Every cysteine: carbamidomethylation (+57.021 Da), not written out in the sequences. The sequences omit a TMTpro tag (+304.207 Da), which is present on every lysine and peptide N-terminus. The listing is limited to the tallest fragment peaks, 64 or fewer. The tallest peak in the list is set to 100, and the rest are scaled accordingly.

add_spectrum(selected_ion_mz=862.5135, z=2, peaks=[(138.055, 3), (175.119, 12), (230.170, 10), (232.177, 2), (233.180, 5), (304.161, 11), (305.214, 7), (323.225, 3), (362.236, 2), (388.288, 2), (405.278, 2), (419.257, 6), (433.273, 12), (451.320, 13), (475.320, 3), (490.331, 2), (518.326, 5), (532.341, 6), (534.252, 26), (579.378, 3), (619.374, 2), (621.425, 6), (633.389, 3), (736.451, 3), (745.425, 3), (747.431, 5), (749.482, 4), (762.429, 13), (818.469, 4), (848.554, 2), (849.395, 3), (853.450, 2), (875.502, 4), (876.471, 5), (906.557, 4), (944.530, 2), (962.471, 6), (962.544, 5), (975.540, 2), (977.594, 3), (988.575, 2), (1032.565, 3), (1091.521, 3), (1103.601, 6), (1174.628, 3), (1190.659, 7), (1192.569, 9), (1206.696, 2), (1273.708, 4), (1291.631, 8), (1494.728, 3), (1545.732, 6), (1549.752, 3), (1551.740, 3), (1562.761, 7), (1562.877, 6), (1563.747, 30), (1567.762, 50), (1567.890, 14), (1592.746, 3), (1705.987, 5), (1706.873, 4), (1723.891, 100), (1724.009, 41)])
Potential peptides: {"NVTQAGIDAVK": 0.90}
Calculated monoisotopic mass: 1723.0125 Da
Error: -0.0 ppm
Bonds covered: 9 of 10
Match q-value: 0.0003
Species: Python bivittatus
Measured neutral mass: 1723.012 Da
Residues whose order the peaks leave open: G6-I7
Peak identities: 305.214 intact tag, 419.257 b1, 451.320 y1, 490.331 a2, 518.326 b2, 619.374 b3, 621.425 y3, 736.451 y4, 747.431 b4, 818.469 b5, 906.557 y6, 977.594 y7, 988.575 b7, 1103.601 b8, 1174.628 b9, 1206.696 y9, 1273.708 b10, 1724.009 p

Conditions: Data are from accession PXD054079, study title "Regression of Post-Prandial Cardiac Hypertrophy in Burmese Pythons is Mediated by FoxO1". Species: Python bivittatus. Sample conditions: material: heart ventricle tissue; mixed: pooled feeding timepoints (TMT multiplex). Peptides were produced with trypsin as the protease. These spectra were measured on Q Exactive HF-X. Note that fragments of known charge are reported as if singly charged.